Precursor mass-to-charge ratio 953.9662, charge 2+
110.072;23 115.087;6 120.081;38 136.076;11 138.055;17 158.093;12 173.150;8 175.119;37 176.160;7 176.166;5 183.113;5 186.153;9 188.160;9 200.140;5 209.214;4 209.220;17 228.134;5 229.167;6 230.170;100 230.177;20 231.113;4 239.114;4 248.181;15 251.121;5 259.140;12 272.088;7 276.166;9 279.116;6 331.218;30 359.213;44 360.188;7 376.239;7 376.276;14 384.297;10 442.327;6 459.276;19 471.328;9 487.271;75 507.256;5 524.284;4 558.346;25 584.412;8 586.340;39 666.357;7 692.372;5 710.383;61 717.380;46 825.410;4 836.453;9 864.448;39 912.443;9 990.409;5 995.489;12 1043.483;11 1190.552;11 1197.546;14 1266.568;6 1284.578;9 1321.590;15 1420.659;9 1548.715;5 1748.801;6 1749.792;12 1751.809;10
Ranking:
1) (tmt)-EQVMFMSDSVFTTR | 99%
Modified residues: a TMT 6/10/11-plex tag on the N-terminus | Monoisotopic mass: 1905.9168 Da | Matched intensity: 73% | Cleavages seen: 12 of 13 | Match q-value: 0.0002 | Protein's organism: Homo sapiens | Precursor neutral mass: 1905.918 Da
Assignments:
- 175.12: y1
- 276.17: y2
- 524.28: y4
- 710.38: y6
- 825.41: y7
- 912.44: y8
- 1043.48: y9
- 1190.55: y10
- 1321.59: y11
- 1420.66: y12
- 1548.72: y13
- 359.21: b1
- 487.27: b2
- 586.34: b3
- 717.38: b4
- 864.45: b5
- 995.49: b6
- 1197.55: b8
- 1284.58: b9
- 158.09: y1-NH3
- 259.14: y2-NH3
- 360.19: y3-NH3
- 507.26: y4-NH3
- 692.37: y6-H2O
- 1266.57: b9-H2O
- 331.22: a1
- 459.28: a2
- 558.35: a3
- 836.45: a5
- 200.14: int(QV-CO)
- 228.13: int(QV)
- 251.12: int(MF-CO)
- 279.12: int(MF)
- 120.08: imm(F)
- 230.17: cleaved tag

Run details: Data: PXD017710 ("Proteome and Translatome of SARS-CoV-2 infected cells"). The sample was prepared from Homo sapiens. Methanol/chloroform precipitation, urea lysis, LysC/trypsin digestion, C18 SepPak desalting, TMT labelling, pooling, high-pH reversed-phase fractionation (8 fractions); Q Exactive HF. Sample details: run type: fraction series; material: cells; fraction: 5. The protease here was trypsin. The spectra come from Q Exactive HF, and fragmentation was by HCD.